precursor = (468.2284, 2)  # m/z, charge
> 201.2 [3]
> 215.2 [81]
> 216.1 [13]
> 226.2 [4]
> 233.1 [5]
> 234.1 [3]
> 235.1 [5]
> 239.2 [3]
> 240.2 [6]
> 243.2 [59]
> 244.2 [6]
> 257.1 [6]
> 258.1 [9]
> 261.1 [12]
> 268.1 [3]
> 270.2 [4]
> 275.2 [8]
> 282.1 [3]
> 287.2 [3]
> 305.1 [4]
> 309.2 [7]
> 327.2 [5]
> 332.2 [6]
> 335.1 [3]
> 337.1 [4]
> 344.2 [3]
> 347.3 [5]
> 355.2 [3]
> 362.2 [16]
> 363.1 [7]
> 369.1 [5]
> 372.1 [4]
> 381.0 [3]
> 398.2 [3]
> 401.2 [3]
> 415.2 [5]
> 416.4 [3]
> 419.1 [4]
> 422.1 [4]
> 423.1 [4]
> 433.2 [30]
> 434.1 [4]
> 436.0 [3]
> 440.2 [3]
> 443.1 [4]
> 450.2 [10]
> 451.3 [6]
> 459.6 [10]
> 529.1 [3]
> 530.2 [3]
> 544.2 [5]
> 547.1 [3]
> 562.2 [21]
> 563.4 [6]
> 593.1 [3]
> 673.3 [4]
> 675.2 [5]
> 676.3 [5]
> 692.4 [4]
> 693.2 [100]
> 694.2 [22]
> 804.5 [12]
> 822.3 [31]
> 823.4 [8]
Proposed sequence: LEMEASQK 99%
Mods: none
Elemental formula: C38H66N10O15S
Mass error: -0.8 ppm
Protein: Protein GrpE (grpE, P15874)
Location: 72-79
Protein's organism: Bacillus subtilis
Stretches of unproven order: Q7-K8
Assignments: 215.2: a2, 243.2: b2, 257.1: y2-18, 258.1: y2-17, 275.2: y2, 344.2: y3-18, 362.2: y3, 415.2: y4-18, 433.2: y4, 434.1: y4 13C, 562.2: y5, 563.4: y5 13C, 693.2: y6, 694.2: y6 13C, 822.3: y7, 823.4: y7 13C

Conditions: Sample from Bacillus subtilis subsp. subtilis NCIB 3610 = ATCC 6051 = DSM 10. Protein cleavage by trypsin. Peptide fragmentation: HCD. Fragment m/z values are accurate only to about 0.5.